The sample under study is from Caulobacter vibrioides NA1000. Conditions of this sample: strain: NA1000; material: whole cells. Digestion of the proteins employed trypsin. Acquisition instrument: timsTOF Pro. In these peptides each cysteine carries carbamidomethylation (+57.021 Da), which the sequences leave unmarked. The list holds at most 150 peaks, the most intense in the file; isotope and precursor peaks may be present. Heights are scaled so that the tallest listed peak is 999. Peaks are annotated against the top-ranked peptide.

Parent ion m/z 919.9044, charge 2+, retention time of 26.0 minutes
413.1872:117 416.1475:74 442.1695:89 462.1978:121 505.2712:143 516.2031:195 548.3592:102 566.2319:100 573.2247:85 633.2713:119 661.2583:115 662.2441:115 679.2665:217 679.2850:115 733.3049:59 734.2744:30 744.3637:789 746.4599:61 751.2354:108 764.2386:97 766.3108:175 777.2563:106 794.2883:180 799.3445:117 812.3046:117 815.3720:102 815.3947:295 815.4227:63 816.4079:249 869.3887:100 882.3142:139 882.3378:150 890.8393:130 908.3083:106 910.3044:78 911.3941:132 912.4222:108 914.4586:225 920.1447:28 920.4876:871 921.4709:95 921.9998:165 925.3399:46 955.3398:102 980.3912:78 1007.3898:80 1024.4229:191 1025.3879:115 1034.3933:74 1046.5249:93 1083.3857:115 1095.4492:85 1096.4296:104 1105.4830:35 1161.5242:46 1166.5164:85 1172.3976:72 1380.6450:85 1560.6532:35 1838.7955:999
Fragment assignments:
516.2031: b6
661.2583: b7-H2O
662.2441: b7-NH3
679.2665: b7
744.3637: y8
777.2563: b8-NH3
794.2883: b8
815.3947: y9
908.3083: b9-NH3
911.3941: p-NH3^2
914.4586: y10
925.3399: b9
1007.3898: b10-NH3
1024.4229: b10
1095.4492: b11
1380.6450: y14
1838.7955: p
Putative IDs: {"AANSDGYDMVAPSGEGAAR": 0.90}
Modified residues: none
Molecular formula: C74H115N23O30S
Precursor error: +2.3 ppm
Backbone bonds with an ion: 7 of 18
Protein match: 3-oxoacyl-[acyl-carrier-protein] synthase 1 (CCNA_03835, A0A0H3CCM3)
Location: 259-277
Residues whose order the peaks leave open: A1-D5, P12-R19